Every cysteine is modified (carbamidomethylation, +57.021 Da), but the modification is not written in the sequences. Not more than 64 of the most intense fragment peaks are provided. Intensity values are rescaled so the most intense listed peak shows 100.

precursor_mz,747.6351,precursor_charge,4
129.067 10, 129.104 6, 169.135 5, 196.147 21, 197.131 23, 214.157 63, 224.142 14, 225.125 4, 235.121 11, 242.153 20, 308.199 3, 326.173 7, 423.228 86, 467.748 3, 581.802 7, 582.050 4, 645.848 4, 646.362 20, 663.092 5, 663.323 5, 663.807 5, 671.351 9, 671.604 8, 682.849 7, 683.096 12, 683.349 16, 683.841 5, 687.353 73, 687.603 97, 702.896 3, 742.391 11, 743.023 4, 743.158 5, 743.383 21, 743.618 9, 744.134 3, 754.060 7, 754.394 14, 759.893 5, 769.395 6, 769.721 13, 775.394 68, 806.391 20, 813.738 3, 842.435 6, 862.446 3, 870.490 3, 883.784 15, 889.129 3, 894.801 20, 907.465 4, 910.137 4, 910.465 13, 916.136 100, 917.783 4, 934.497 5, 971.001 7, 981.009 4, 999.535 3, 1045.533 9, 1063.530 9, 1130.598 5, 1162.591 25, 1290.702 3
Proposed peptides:
1. QIPPLDPHENGNNGTIKVEKPTM[Oxidation]QASR (0.90)
Modifications: oxidation on M23; Precursor error: +6.1 ppm; Bond coverage: 11 of 26; Organism: Homo sapiens; Precursor neutral mass: 2986.511 Da
Interpreted peaks:
y_7: 806.391
y_8: 934.497
y_8²⁺: 467.748
y_9: 1063.530
y_10: 1162.591
y_10²⁺: 581.802
y_11: 1290.702
y_11²⁺: 645.848
y_18²⁺: 981.009
y_19²⁺: 1045.533
y_21³⁺: 775.394
y_22³⁺: 813.738
y_24³⁺: 883.784
y_24⁴⁺: 663.092
y_25³⁺: 916.136
y_25⁴⁺: 687.353
b_2: 242.153
y_7-CH4SO: 742.391
y_8-CH4SO: 870.490
y_9-CH4SO: 999.535
b_2-H2O: 224.142
b_2-NH3: 225.125
b_6-H2O: 646.362
a_2: 214.157
parent-NH3⁴⁺: 743.383
int. PH: 235.121
int. IPP: 308.199
int. PLD: 326.173
int. PPLD: 423.228
y_25⁴⁺ M+1: 687.603

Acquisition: Sample source (organism): Homo sapiens. enzyme=trypsin. Fragmentation | HCD.